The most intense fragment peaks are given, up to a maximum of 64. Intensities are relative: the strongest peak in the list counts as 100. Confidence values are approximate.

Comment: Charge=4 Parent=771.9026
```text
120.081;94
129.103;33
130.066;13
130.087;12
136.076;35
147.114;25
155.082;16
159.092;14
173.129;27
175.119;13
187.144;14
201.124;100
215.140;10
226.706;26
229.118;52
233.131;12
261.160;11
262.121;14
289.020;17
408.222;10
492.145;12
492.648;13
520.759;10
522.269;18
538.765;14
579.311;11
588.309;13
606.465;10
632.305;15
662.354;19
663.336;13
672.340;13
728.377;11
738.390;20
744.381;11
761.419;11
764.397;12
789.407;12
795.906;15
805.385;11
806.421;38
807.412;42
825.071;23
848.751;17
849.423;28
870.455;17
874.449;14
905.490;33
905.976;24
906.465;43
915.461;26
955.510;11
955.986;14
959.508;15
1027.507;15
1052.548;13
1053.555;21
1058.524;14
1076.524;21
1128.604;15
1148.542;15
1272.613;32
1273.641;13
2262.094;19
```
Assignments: y1 +K at 147.11 | y13 2+ at 738.39 | y15 2+ +YT at 870.46 | y16 2+ +A at 905.98 | y17 2+ +V at 955.51 | b7 at 805.39 | b10 +ISA at 1076.52 | b10 2+ at 538.77 | b11 2+ +V at 588.31 | y1-H2O at 129.10 | y1-NH3 at 130.09 | y10-CH4SO at 1128.60 | y11-H2O at 1273.64 | b6-H2O at 672.34 | b10-H2O at 1058.52 | b11-H2O 2+ at 579.31 | immonium F at 120.08 | immonium Y at 136.08
Possible sequences: {"EGFDKIDISAVVAYTIAVKEDGELNLM[Oxidation]K": "highly likely, 90%"}
Calculated monoisotopic mass: 3083.5737 Da
Precursor error: +2.5 ppm
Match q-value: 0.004
Taxon: Homo sapiens

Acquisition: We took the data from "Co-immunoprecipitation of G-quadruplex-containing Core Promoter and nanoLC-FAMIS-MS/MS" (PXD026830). The material is from Homo sapiens. The study asks how G-quadruplex structures in core promoter DNA influence transcription by identifying nuclear proteins that bind a biotin-labeled G4-forming core promoter DNA. Pull-downs with HEK293T nuclear extract were done with or without the G4-stabilizing ligand TMPyP4 (20 µM). The sample: strain: HEK293T; material: nuclear extract; extract: pull-down with biotinylated G4-containing core promoter DNA; treatment: TMPyP4; dose: 20 µM. Proteins were subjected to digestion with trypsin. Measured on Orbitrap Exploris 480 (HCD).